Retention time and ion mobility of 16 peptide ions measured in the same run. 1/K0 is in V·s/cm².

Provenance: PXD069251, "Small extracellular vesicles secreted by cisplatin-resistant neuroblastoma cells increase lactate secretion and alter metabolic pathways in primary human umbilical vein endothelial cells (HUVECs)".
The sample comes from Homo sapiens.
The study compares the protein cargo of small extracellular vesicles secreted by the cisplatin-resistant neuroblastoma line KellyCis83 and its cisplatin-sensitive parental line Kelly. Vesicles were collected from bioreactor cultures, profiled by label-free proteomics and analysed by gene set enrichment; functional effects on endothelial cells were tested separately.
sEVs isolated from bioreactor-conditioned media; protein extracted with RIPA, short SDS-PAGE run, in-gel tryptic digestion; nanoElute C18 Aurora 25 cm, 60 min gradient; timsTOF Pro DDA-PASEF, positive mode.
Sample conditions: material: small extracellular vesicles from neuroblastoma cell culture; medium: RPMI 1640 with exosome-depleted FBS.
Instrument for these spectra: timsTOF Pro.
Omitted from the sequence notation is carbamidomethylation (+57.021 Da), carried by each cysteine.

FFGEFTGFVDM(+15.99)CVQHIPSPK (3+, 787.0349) RT 46.6 min; 1/K0 = 0.980
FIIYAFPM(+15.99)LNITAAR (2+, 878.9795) RT 53.7 min; 1/K0 = 1.112
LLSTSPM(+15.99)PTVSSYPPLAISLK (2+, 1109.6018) RT 45.4 min; 1/K0 = 1.237
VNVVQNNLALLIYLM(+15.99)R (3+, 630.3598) RT 54.3 min; 1/K0 = 0.899
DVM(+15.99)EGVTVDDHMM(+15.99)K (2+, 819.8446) RT 17.6 min; 1/K0 = 1.082
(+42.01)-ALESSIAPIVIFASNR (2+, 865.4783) RT 53.6 min; 1/K0 = 1.192
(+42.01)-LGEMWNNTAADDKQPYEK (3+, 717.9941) RT 23.4 min; 1/K0 = 0.911
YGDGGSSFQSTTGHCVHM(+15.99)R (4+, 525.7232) RT 11.3 min; 1/K0 = 0.816
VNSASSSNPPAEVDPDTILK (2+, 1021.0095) RT 32.7 min; 1/K0 = 1.166
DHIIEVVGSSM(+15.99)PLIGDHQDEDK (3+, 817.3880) RT 30.2 min; 1/K0 = 0.942
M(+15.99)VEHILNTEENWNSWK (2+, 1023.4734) RT 32.6 min; 1/K0 = 1.167
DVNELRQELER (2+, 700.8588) RT 26.6 min; 1/K0 = 0.977
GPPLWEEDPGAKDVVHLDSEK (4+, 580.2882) RT 31.8 min; 1/K0 = 0.869
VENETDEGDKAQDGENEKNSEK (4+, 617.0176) RT 8.1 min; 1/K0 = 0.859
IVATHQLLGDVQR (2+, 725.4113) RT 22.8 min; 1/K0 = 1.028
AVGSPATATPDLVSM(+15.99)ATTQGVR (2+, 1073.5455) RT 32.0 min; 1/K0 = 1.233